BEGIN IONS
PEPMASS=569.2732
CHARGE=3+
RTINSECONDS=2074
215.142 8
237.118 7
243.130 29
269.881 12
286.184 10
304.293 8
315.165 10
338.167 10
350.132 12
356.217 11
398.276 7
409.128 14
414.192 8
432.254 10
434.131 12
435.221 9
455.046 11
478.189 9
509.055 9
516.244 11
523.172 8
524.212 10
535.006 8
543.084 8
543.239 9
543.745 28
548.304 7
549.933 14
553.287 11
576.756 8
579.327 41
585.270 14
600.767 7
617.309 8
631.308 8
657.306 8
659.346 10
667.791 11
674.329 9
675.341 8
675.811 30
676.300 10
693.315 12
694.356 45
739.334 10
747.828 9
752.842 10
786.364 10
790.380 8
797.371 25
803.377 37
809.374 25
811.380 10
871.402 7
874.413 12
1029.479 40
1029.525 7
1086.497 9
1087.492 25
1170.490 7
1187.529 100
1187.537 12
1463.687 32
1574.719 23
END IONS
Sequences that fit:
1) LELYTGGYDDFEKR [very strong]
Modified residues: none
Molecular formula: C77H112N18O26
Calculated monoisotopic mass: 1704.7995 Da
Mass error: -1.0 ppm
Bond coverage: 9 of 13
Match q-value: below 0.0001
Peaks accounted for:
m/z 215.14: a2
m/z 243.13: b2
m/z 286.18: y2-17
m/z 356.22: b3
m/z 432.25: y3
m/z 435.22: int. LYTG
m/z 543.75: y9^2
m/z 579.33: y4
m/z 585.27: y10-18^2
m/z 659.35: b6-18
m/z 675.81: y11^2
m/z 694.36: y5
m/z 809.37: y6
m/z 1029.48: y8
m/z 1086.50: y9
m/z 1170.49: y10-17
m/z 1187.53: y10
m/z 1463.69: y12
m/z 1574.72: y13-18

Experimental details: The origin of the sample is Caulobacter vibrioides NA1000. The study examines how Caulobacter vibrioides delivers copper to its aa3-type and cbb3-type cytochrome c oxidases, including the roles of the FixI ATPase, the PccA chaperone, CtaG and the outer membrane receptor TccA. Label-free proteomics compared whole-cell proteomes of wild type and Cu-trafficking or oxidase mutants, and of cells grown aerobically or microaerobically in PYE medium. Experimental condition: strain: NA1000; material: whole cells. The peptides come from proteins digested with trypsin. MS used: timsTOF Pro.